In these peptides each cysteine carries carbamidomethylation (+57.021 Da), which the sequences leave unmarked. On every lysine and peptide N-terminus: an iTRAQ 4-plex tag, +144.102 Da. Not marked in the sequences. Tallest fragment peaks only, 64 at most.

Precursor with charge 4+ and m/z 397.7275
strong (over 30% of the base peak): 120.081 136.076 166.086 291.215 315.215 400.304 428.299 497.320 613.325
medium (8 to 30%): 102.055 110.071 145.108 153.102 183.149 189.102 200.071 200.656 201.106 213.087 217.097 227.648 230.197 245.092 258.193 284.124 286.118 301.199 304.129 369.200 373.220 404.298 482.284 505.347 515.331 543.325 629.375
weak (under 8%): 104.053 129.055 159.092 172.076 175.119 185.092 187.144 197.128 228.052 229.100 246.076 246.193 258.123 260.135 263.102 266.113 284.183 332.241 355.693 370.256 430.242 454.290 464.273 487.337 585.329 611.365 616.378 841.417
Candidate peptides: {"HSLMPMLETLK": "secure"}
Mods: only the fixed ones | Monoisotopic mass: 1586.8768 Da | Precursor mass error: +2.6 ppm | Protein: Apolipoprotein A-I (Apoa1, Q00623) | Protein positions: 237-247 | Neutral mass: 1586.881 Da
Fragment assignments: 291.215 y1 | 613.325 b4 | 482.284 b3 | 404.298 y2 | 145.108 whole tag | 505.347 y3 | 110.071 imm(H) | 369.200 b2 | 102.055 imm(E) | 104.053 imm(M) | 585.329 a4 | 464.273 b3-H2O | 616.378 y4-H2O | 487.337 y3-H2O | 454.290 a3 | 841.417 b6 | 355.693 b5^2+

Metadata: Biological source: Mus musculus. Experimental condition: material: sperm; itraq mix: Cmtm4 knockout and wild type. Digested with trypsin. The spectra were recorded on Q Exactive.